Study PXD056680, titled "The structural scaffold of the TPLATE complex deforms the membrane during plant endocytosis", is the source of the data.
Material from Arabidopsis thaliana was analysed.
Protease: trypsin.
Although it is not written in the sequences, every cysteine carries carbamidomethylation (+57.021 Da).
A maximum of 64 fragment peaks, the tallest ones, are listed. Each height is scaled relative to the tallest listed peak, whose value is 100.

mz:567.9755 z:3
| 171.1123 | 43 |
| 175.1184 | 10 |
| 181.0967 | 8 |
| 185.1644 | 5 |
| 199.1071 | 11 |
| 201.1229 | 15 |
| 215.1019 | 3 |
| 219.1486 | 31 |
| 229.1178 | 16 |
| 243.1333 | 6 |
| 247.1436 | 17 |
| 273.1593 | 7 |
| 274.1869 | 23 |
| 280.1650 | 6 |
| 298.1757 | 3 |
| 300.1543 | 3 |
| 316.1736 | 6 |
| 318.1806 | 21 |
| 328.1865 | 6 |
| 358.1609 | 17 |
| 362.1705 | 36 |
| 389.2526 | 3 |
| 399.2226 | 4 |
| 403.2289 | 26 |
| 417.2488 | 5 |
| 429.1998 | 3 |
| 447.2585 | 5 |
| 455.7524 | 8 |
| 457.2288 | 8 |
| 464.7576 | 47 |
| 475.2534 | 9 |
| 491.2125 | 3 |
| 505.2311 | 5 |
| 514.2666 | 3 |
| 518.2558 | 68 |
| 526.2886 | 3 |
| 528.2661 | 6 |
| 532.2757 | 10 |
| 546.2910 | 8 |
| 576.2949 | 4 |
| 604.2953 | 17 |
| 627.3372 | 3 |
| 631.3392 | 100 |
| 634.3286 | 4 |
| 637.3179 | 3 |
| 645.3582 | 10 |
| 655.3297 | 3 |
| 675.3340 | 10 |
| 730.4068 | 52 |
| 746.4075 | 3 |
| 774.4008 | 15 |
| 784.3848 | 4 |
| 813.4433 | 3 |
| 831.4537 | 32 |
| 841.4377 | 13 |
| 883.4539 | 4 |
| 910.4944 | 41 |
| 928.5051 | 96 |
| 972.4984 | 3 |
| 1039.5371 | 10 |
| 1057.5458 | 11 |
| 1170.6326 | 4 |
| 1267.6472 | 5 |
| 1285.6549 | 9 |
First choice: AVFVDLEPTVIDEVR
Confidence: near certain
Lower-ranked matches: none in contention
Modified residues: none
Elemental formula: C77H124N18O25
Monoisotopic mass: 1700.8985 Da
Precursor mass error: +3.6 ppm
Explained intensity: 89%
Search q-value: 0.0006
Precursor neutral mass: 1700.905 Da
Residues the ladder does not order: A1-V2
Fragment ions:
175.1184	y1
274.1869	y2
403.2289	y3
518.2558	y4
631.3392	y5
316.1736	y5^2+
730.4068	y6
831.4537	y7
928.5051	y8
464.7576	y8^2+
1057.5458	y9
1170.6326	y10
1285.6549	y11
171.1123	b2
318.1806	b3
417.2488	b4
532.2757	b5
645.3582	b6
774.4008	b7
972.4984	b9
813.4433	y7-H2O
910.4944	y8-H2O
455.7524	y8-H2O^2+
1039.5371	y9-H2O
1267.6472	y11-H2O
634.3286	y11-H2O^2+
514.2666	b5-H2O
389.2526	a4
746.4075	a7
181.0967	int PT-H2O
199.1071	int PT
201.1229	int TV
215.1019	int VD
219.1486	int VF-CO
229.1178	int DL
243.1333	int LE
247.1436	int VF
280.1650	int PTV-H2O
298.1757	int PTV
328.1865	int VDL
358.1609	int DLE
362.1705	int FVD
457.2288	int VDLE
475.2534	int FVDL
526.2886	int PTVID
655.3297	int PTVIDE